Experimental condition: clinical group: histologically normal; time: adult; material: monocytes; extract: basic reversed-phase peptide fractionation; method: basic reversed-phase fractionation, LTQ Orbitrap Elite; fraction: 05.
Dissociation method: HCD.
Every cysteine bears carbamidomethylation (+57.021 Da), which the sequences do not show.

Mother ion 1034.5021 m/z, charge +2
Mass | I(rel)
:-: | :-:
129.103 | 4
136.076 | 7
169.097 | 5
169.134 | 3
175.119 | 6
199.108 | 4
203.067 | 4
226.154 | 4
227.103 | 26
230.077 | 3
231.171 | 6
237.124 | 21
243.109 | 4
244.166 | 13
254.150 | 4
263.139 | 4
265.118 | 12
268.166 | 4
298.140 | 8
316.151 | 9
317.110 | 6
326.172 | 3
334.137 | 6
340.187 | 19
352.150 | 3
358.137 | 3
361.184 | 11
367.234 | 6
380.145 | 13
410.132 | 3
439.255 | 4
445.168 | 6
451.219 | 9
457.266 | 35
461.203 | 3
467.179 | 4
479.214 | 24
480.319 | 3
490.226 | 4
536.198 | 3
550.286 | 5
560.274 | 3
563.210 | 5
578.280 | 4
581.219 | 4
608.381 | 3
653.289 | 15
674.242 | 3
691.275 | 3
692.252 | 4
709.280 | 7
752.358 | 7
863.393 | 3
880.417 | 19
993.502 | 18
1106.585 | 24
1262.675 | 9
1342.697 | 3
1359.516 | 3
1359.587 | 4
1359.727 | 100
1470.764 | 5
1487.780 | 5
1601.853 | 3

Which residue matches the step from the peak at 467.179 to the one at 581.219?
Subtraction gives 114.040, which matches the residue mass of asparagine (N) (114.043).

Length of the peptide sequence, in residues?
Residue count: 18.

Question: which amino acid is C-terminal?
R, arginine.

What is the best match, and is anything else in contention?
1. TYSDNQPGVLIQVYEGER: high, 99%

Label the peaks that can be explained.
{"136.076": "imm Y", "175.119": "y1", "203.067": "internal SD", "230.077": "internal DN", "237.124": "a2", "243.109": "internal NQ", "254.150": "internal PGV", "263.139": "internal VY", "265.118": "b2", "317.110": "internal SDN", "334.137": "b3-H2O", "352.150": "b3", "358.137": "internal DNQ", "361.184": "y3", "367.234": "internal PGVL", "445.168": "internal SDNQ", "467.179": "b4", "480.319": "internal PGVLI", "490.226": "y4", "563.210": "b5-H2O", "581.219": "b5", "608.381": "internal PGVLIQ", "653.289": "y5", "691.275": "b6-H2O", "692.252": "b6-NH3", "709.280": "b6", "752.358": "y6", "863.393": "y7-NH3", "880.417": "y7", "993.502": "y8", "1106.585": "y9", "1262.675": "y11", "1342.697": "y12-NH3", "1359.727": "y12", "1470.764": "y13-NH3", "1487.780": "y13"}